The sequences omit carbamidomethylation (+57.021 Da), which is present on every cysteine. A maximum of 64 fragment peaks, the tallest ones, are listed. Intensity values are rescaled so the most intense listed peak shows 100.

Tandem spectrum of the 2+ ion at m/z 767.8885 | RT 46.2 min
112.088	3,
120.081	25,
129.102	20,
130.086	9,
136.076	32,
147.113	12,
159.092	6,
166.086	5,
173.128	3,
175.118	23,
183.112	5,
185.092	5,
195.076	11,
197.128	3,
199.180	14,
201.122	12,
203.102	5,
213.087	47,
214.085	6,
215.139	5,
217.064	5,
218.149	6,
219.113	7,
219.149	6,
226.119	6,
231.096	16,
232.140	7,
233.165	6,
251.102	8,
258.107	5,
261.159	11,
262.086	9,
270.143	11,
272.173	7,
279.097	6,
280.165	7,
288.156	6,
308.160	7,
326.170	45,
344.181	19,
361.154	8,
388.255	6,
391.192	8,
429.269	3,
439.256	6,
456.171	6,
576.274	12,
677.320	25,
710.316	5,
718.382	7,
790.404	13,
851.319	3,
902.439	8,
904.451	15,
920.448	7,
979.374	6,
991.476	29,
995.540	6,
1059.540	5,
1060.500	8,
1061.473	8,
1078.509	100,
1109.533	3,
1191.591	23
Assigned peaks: 175.118 [y1]; 391.192 [y3]; 576.274 [y5]; 677.320 [y6]; 790.404 [y7]; 904.451 [y8]; 991.476 [y9]; 1078.509 [y10]; 1191.591 [y11]; 231.096 [b2]; 344.181 [b3]; 1060.500 [y10-18]; 1061.473 [y10-17]; 213.087 [b2-18]; 326.170 [b3-18]; 439.256 [b4-18]; 203.102 [a2]; 173.128 [internal IS-28]; 183.112 [internal IS-18]; 197.128 [internal TL-18]; 201.122 [internal IS]; 215.139 [internal TL]; 270.143 [internal ISS-18]; 288.156 [internal ISS]; 112.088 [immonium R-17]
ID: ETLISSNLTNASER
Estimated confidence: 99%
PTMs: none
Elemental formula: C62H107N19O26
Error: -0.7 ppm
Intensity explained: 58%
Backbone bonds with an ion: 10 of 13
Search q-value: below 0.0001
From protein: ATP synthase CF0 B' subunit (atpG, G9FIC5)
Position in protein: 58-71
Protein's organism: Phaeocystis antarctica

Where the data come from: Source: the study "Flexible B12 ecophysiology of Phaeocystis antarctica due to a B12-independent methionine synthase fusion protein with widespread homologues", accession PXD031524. The sample was taken from Phaeocystis antarctica. Proteolysis: trypsin. Instrument: Q Exactive.